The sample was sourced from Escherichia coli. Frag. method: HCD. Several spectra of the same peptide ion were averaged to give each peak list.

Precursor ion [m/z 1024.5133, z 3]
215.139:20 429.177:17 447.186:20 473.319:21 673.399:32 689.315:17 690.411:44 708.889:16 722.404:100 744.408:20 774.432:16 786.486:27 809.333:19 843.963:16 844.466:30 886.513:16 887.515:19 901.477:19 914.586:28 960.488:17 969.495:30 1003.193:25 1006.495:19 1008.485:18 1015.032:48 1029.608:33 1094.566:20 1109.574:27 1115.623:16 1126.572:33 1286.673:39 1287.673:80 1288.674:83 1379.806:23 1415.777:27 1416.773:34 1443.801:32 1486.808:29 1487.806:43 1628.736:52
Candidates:
1) ITESEFLWQHNQDPM[Oxidation]AVDKLAEGIRK, fairly high, 90%
Modified residues: oxidation on M15; Backbone bonds with an ion: 10 of 25; Protein's organism: Escherichia coli; Stretches of unproven order: I1-T2, E3-L7, H10-D13, P14-V17, A21-E22, G23-K26
Peak annotations:
473.319 y4
673.399 y6
786.486 y7
914.586 y8
1029.608 y9
1443.801 y13
722.404 y13++
969.495 y17++
1126.572 y19++
215.139 b2
1006.495 b8
1628.736 b13
1379.806 y13-CH4SO
690.411 y13-CH4SO++
960.488 y17-H2O++
1094.566 y19-CH4SO++
689.315 b6-H2O
1003.193 parent-CH4SO+++